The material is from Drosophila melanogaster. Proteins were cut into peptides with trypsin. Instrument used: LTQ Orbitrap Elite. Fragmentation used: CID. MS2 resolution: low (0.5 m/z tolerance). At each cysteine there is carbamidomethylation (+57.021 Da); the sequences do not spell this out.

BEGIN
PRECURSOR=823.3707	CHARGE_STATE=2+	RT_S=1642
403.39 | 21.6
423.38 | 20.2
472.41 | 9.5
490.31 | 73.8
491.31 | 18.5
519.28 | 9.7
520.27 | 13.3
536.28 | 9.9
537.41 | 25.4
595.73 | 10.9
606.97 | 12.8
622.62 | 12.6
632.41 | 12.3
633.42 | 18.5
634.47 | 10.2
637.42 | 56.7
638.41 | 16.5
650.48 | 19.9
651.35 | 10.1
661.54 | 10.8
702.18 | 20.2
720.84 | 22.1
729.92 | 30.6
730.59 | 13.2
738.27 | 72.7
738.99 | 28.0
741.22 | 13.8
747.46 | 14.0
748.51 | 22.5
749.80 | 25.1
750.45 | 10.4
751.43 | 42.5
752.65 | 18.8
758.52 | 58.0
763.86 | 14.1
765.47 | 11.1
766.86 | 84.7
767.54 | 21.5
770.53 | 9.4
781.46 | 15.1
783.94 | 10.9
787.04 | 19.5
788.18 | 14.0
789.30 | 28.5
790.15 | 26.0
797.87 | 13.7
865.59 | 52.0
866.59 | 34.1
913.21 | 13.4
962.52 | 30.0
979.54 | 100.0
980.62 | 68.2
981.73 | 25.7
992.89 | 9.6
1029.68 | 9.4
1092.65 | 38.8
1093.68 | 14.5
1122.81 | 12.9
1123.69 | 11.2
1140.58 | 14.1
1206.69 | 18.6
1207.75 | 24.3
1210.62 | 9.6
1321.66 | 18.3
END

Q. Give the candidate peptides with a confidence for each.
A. GGGPGNNINNNFSNNR
Assignment confidence: 0.99

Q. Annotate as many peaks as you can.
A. 979.54: y8+; 490.31: y4+; 738.27: y13++; 980.62: y8+ iso1; 637.42: y5+; 865.59: y7+; 751.43: y6+; 1092.65: y9+; 866.59: y7+ iso1; 962.52: y8-NH3+; 403.39: y3+; 650.48: b8-NH3+; 1206.69: y10+; 491.31: y4+ iso1; 638.41: y5+ iso1; 781.46: b9+; 1093.68: y9+ iso1; 651.35: b8-NH3+ iso1; 536.28: b7-H2O+